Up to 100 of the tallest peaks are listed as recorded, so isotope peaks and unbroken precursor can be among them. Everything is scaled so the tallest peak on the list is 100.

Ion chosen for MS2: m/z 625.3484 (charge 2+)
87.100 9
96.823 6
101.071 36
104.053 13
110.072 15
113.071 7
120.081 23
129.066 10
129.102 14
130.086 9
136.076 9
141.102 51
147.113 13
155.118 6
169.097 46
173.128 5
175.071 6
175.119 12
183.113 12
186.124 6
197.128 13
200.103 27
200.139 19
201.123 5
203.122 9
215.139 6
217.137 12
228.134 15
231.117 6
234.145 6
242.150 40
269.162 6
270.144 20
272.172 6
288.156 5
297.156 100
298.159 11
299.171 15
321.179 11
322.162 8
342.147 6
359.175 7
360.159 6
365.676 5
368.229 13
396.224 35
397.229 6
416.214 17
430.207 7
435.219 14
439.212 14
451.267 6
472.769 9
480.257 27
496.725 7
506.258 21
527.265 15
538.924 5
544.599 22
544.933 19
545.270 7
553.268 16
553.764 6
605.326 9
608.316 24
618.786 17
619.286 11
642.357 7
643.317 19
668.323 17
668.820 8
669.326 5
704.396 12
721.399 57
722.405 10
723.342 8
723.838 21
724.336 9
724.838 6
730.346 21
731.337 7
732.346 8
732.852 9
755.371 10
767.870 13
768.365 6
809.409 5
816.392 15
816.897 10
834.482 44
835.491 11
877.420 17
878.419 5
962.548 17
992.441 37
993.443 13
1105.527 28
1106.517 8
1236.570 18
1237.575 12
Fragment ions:
- y1, 175.119
- y4, 480.257
- y5, 608.316
- y6, 721.399
- y7, 834.482
- y8, 962.548
- b2, 175.071
- b3, 288.156
- b4, 416.214
- y8-H2O²⁺, 472.769
- b3-H2O, 270.144
- Q immonium, 101.071
- F immonium, 120.081
- y6 iso1, 722.405
- y7 iso1, 835.491
First choice: SSLQILQGTFR - 0.99
Mods: none | Chemical formula: C55H92N16O17 | Mass error: -0.3 ppm | Matched intensity: 21% | Taxon: Escherichia coli | Residues whose order the peaks leave open: G8-F10
Likely also present: AGLPAQVMIDFSHANSSK (3+, m/z 624.98): b2 129.066, y1 147.113, y2 234.145, b3 242.150, y3 321.179, y4 435.219, y5 506.258, y6 643.317, y7 730.346, y8 877.420, y9 992.441, y10 1105.527, y11 1236.570

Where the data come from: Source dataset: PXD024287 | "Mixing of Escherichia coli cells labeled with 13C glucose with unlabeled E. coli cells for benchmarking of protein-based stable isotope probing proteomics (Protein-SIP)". The biological source of the sample is Escherichia coli. Sample details: strain: K-12; material: cell pellet; medium: M9 minimal medium with glucose. Digest: trypsin. Recorded with HCD fragmentation (instrument: Q Exactive Plus).